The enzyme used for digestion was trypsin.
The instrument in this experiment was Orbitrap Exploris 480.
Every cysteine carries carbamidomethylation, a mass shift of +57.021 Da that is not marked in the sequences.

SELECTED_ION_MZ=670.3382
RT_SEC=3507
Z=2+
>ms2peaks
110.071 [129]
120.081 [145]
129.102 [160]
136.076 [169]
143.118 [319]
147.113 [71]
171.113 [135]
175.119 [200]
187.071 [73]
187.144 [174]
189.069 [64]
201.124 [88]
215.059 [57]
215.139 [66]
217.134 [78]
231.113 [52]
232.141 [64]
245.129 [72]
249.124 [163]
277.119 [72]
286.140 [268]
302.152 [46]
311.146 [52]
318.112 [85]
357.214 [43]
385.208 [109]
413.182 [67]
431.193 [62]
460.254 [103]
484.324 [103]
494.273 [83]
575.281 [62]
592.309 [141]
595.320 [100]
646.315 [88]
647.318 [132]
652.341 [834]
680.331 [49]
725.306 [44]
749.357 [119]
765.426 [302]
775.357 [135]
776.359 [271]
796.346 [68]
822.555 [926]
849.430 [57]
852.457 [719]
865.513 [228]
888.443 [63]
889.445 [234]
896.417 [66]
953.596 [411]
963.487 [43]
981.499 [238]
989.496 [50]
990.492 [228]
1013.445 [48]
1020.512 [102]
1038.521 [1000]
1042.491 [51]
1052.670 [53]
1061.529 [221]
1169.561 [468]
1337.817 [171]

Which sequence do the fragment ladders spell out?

The precursor at m/z 670.3382 with charge 2+ has a neutral mass of 1338.662 Da.

y series from the C-terminal end, starting value H2O + H+ (19.018):
y1 175.119: +156.101 = R
y2 232.141: +57.022 = G
y4 494.273: +262.132 = a gap that fits V + Y (order open)
y5 595.320: +101.047 = T
y6 652.341: +57.021 = G
y7 765.426: +113.085 = L/I
y8 852.457: +87.031 = S
y9 981.499: +129.042 = E
y10 1038.521: +57.022 = G
y11 1169.561: +131.040 = M
From the final y ion to the whole peptide (MH+): 170.11 = a gap that fits A + V, or G + L/I (order open)

The b series is read from the N-terminus and starts from a proton (1.007):
b2 171.113: +170.106 = a gap that fits A + V, or G + L/I (order open)
b3 302.152: +131.039 = M

Result: <gap 170.106>MGESLGT<gap 262.132>GR, incomplete where a mass is shown. L stands for leucine or isoleucine, which have the same mass.

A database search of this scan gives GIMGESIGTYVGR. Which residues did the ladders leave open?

- GI: calculated 170.106, observed 170.106
- YV: calculated 262.132, observed 262.132
Calculated mass 1338.660 Da; observed 1338.662 Da.

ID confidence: high
Peak annotations:
m/z 136.076: imm(Y)
m/z 143.118: a_2
m/z 171.113: b_2
m/z 175.119: y_1
m/z 187.071: GE internal
m/z 189.069: MG internal
m/z 201.124: SI internal
m/z 232.141: y_2
m/z 302.152: b_3
m/z 318.112: MGE internal
m/z 431.193: IMGE internal
m/z 494.273: y_4
m/z 595.320: y_5
m/z 652.341: y_6
m/z 765.426: y_7
m/z 852.457: y_8
m/z 963.487: y_9-H2O
m/z 981.499: y_9
m/z 1020.512: y_10-H2O
m/z 1038.521: y_10
m/z 1169.561: y_11